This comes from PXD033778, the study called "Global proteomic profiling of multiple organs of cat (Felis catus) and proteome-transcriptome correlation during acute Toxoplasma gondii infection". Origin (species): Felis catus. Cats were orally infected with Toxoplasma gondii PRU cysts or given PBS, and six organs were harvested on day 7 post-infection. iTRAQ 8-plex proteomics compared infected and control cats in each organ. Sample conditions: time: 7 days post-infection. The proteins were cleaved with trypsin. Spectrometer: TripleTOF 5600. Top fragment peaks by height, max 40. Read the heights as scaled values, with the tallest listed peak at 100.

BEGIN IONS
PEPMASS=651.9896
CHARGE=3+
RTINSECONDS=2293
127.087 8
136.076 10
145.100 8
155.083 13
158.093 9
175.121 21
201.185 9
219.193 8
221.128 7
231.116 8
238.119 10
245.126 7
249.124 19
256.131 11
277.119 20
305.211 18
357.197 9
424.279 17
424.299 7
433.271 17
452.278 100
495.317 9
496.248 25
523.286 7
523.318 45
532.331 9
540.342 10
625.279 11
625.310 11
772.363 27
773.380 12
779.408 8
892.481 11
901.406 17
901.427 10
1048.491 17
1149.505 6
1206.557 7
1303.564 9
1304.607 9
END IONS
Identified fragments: {"452.278": "b1", "523.318": "b2", "772.363": "y6", "496.248": "y4", "175.121": "y1", "277.119": "internal-FE", "249.124": "internal-TF", "305.211": "tag ion", "901.406": "y7", "1048.491": "y8", "424.279": "a1", "155.083": "internal-PG", "256.131": "internal-PGT", "136.076": "imm(Y)", "238.119": "internal-PGT-H2O", "158.093": "y1-NH3", "495.317": "a2", "127.087": "internal-PG-CO", "1206.557": "y10", "221.128": "internal-TF-CO", "245.126": "y2-NH3", "1149.505": "y9"}
Rank 1: (+304.21)-FAQPGTFEFEYASR
Est. probability: 0.99
Mods: an iTRAQ 8-plex tag on the N-terminus
Elemental formula: C84[13C]7H128N21[15N]O26
Monoisotopic mass: 1952.9575 Da
Error: -5.4 ppm
Intensity explained: 71%